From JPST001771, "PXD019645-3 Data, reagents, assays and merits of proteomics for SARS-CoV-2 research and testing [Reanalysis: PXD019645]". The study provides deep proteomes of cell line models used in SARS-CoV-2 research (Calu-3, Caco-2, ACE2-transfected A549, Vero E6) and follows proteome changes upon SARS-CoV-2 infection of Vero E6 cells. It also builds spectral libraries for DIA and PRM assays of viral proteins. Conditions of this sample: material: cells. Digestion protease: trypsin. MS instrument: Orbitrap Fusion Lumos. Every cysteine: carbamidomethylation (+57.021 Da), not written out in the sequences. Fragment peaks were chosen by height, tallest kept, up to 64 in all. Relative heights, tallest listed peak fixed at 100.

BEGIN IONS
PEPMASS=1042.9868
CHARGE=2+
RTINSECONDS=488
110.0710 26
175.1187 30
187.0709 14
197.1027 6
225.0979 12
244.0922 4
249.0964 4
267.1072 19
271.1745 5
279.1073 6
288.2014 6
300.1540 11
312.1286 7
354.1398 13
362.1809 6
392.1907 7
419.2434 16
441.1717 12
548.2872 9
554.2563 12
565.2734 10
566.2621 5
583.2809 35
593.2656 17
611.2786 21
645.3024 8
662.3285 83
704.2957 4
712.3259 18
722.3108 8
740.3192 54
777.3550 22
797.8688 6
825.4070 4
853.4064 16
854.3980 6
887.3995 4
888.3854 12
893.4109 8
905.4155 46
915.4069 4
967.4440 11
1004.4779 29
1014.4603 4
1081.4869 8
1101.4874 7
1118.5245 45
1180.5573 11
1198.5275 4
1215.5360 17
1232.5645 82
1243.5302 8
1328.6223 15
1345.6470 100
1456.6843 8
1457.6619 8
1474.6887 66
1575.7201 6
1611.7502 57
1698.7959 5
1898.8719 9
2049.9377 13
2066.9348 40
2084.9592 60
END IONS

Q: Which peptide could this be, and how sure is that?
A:
- GEISSHELNNVQDNEMLR (confidence 99%)

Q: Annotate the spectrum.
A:
ion	m/z
y1+	175.1187
y2+	288.2014
y3+	419.2434
y4+	548.2872
y5+	662.3285
y6+	777.3550
y7+	905.4155
y8+	1004.4779
y9+	1118.5245
y10+	1232.5645
y11+	1345.6470
y12+	1474.6887
y13+	1611.7502
y14+	1698.7959
y15++	893.4109
y17++	1014.4603
b2+	187.0709
b3+	300.1540
b6+	611.2786
b7+	740.3192
b8+	853.4064
b9+	967.4440
b10+	1081.4869
b11+	1180.5573
b13++	712.3259
y2-NH3+	271.1745
y5-NH3+	645.3024
y7-H2O+	887.3995
y7-NH3+	888.3854
y9-NH3+	1101.4874
y10-NH3+	1215.5360
y11-NH3+	1328.6223
y12-H2O+	1456.6843
y12-NH3+	1457.6619
y13-NH3++	797.8688
b6-H2O+	593.2656
b7-H2O+	722.3108
a6+	583.2809
a8+	825.4070
prec+	2084.9592
int(SH-CO)	197.1027
int(SH)	225.0979
int(QD)	244.0922
int(HE-H2O)	249.0964
int(HE)	267.1072
int(SSH)	312.1286
int(SHE)	354.1398
int(SSHE)	441.1717
immonium H	110.0710

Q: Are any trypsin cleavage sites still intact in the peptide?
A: It has none.

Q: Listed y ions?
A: y1, y2, y3, y4, y5, y6, y7, y8, y9, y10, y11, y12, y13, y14, y15 and y17.

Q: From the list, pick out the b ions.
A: b2, b3, b6, b7, b8, b9, b10, b11 and b13.

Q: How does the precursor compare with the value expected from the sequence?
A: m/z calculated: 1042.9869. Resulting error: -0.1 ppm.